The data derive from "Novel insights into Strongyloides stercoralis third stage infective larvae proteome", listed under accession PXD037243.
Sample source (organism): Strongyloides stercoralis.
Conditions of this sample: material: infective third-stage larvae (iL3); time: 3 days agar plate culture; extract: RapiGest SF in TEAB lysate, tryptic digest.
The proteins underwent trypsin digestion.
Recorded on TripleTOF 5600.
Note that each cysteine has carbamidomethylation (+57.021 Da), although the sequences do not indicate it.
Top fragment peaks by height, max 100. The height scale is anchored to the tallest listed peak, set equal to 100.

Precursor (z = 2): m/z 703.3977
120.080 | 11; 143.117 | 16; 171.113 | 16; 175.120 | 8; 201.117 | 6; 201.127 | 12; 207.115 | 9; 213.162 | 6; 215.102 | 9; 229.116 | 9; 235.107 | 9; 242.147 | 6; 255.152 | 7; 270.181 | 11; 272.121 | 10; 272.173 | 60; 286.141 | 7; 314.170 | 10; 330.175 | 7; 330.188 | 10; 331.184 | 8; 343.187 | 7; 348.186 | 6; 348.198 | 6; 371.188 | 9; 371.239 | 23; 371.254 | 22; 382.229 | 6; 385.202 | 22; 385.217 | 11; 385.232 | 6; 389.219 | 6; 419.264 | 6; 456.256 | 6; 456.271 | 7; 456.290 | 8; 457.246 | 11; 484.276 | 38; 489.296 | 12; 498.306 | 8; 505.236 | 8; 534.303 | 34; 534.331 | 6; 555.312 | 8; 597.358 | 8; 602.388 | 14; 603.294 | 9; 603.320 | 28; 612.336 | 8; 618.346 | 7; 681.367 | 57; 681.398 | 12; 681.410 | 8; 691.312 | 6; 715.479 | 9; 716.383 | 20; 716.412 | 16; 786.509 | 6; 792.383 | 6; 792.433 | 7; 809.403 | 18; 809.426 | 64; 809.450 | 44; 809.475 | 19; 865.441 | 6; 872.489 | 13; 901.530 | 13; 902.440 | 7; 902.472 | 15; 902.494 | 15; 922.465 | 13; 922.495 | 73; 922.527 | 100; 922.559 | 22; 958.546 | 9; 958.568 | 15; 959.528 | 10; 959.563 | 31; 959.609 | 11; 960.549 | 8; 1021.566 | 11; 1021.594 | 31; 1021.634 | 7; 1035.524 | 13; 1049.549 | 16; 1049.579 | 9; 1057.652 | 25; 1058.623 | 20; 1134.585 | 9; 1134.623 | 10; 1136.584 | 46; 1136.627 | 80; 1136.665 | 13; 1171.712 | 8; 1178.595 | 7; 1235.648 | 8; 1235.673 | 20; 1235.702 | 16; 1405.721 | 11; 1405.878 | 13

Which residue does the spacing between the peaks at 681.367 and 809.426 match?
Observed difference: 128.059. Matching residue: glutamine (Q). Residue mass: 128.059.

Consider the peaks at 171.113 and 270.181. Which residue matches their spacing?
The gap equals 99.068 and corresponds to valine (V), which has a residue mass of 99.068.

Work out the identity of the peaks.
175.120 -> y1 +R, 272.173 -> y2 +P, 371.239 -> y3 +V, 534.303 -> y4 +Y, 681.367 -> y5 +F, 809.426 -> y6 +Q, 922.527 -> y7 +L, 1021.594 -> y8 +V, 1136.627 -> y9 +D, 1235.673 -> y10 +V, 618.346 -> y10++, 171.113 -> b2 +GI, 270.181 -> b3 +V, 385.202 -> b4 +D, 484.276 -> b5 +V, 597.358 -> b6 +L, 872.489 -> b8 +QF, 1134.623 -> b10 +YV, 143.117 -> a2, 314.170 -> int. VDV, 389.219 -> int. LQF, 120.080 -> imm F

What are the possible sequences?
GIVDVLQFYVPR, probability 0.99

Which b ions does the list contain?
b2, b3, b4, b5, b6, b8 and b10.